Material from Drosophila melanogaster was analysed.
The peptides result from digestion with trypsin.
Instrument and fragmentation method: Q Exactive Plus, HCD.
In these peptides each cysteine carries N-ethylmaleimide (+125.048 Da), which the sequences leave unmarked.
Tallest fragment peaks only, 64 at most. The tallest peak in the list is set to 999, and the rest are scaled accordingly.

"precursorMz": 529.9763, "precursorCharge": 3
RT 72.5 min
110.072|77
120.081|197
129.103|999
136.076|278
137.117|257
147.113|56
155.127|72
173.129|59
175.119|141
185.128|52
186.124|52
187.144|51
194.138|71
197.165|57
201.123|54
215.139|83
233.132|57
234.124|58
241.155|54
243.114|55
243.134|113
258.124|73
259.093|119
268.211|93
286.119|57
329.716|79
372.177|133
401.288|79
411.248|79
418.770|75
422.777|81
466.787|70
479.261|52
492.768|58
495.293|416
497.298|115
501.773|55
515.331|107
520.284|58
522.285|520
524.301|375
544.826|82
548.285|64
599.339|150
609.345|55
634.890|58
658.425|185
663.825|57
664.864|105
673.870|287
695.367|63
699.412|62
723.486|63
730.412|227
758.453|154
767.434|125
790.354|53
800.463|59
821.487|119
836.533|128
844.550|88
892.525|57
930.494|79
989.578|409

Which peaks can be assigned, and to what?
495.293: y8++ | 989.578: y8+ | 524.301: p-NH3+++ | 673.870: y11++ | 136.076: imm Y | 730.412: y12++ | 658.425: y5+ | 599.339: b5+ | 175.119: y1+ | 372.177: internal-LEE | 767.434: b7+ | 259.093: internal-EE | 821.487: y6+ | 243.134: internal-LE | 664.864: y11-H2O++ | 215.139: internal-LE-CO | 544.826: y9++ | 329.716: y5++ | 930.494: b8+ | 401.288: y3+ | 411.248: y6++ | 892.525: y7+ | 609.345: y10++

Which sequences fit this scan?
KLEEVPAYKEILR
Probability correct: 99%